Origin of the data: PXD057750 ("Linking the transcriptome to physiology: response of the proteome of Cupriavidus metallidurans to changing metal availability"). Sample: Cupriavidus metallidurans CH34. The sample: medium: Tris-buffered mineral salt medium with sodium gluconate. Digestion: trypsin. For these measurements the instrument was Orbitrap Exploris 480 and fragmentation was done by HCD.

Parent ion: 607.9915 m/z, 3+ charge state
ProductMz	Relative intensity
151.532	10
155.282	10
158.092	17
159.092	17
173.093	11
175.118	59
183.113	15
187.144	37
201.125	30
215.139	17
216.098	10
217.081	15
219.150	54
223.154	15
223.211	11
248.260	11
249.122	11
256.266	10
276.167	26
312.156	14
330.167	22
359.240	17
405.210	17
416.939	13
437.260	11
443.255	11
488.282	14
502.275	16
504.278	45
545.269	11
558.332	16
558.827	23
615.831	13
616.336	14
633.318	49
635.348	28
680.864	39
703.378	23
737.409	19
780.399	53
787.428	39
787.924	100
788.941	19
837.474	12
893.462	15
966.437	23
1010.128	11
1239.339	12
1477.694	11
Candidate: LSELVTATNLFEVETR, secure
Modified residues: none
Molecular formula: C80H132N20O28
Precursor error: +0.4 ppm
Share of listed intensity explained: 34%
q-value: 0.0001
Taxon: Cupriavidus metallidurans
Neutral mass: 1820.953 Da
Annotation:
175.118	y1
780.399	y6
633.318	y5
504.278	y4
201.125	b2
276.167	y2
330.167	b3
158.092	y1-NH3
405.210	y3
183.113	b2-H2O
893.462	y7
312.156	b3-H2O
443.255	b4